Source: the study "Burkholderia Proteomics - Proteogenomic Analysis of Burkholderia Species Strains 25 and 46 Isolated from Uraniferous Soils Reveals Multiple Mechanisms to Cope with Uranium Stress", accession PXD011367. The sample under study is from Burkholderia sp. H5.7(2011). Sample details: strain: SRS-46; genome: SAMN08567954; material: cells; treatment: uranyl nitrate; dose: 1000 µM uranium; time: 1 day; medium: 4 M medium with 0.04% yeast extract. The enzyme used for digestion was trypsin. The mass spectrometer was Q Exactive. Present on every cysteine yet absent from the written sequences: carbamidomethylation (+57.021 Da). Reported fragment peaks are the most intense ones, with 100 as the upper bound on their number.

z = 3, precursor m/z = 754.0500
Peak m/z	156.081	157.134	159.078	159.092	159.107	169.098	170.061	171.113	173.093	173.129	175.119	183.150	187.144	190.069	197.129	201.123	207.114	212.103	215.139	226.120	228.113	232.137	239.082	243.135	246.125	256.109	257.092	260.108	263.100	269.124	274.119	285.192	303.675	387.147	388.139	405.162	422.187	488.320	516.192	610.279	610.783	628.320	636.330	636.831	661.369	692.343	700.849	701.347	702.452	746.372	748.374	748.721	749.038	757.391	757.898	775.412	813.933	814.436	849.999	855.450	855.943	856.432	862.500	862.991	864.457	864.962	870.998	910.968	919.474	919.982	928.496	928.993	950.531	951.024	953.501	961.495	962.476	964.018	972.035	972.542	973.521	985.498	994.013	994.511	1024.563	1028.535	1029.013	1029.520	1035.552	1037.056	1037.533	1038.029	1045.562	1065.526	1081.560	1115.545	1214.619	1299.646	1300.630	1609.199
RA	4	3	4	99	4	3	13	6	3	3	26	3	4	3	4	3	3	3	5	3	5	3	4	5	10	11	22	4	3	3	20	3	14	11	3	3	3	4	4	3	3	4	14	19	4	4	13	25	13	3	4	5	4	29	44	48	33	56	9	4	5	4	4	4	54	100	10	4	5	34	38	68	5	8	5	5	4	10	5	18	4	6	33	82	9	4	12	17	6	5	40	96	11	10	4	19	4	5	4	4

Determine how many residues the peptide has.
18 residues long.

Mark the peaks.
175.119 (y1); 661.369 (y5); 775.412 (y6); 1115.545 (y9); 636.330 (y10++); 700.849 (y11++); 757.391 (y12++); 813.933 (y13++); 864.457 (y14++); 928.496 (y15++); 994.013 (y16++); 1037.533 (y17++); 274.119 (b2); 405.162 (b3); 692.343 (y11-NH3++); 855.450 (y14-H2O++); 855.943 (y14-NH3++); 919.474 (y15-H2O++); 919.982 (y15-NH3++); 985.498 (y16-NH3++); 1028.535 (y17-H2O++); 1029.013 (y17-NH3++); 256.109 (b2-H2O); 387.147 (b3-H2O); 516.192 (b4-NH3); 246.125 (a2); 748.374 (precursor-NH3+++); 187.144 (internal-TL-CO); 197.129 (internal-TL-H2O); 212.103 (internal-NP); 215.139 (internal-TL); 226.120 (internal-PQ); 243.135 (internal-LE); 260.108 (internal-MQ); 159.092 (W immonium); 636.831 (y10++ 13C); 757.898 (y12++ 13C); 814.436 (y13++ 13C); 864.962 (y14++ 13C); 928.993 (y15++ 13C); 1029.520 (y17-NH3++ 13C); 1038.029 (y17++ 13C)

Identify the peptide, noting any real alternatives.
  WSMQTLLERPQDNPFLER - 99%

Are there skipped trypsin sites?
Zero missed sites.

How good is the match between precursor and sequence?
Calculated m/z 754.0442 implies an error of +7.8 ppm.

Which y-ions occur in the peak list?
y1, y5, y6, y9, y10, y11, y12, y13, y14, y15, y16 and y17.

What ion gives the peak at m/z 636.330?
Assignment for m/z 636.330: y10++, i.e. the last 10 residues (RPQDNPFLER), charge 2+.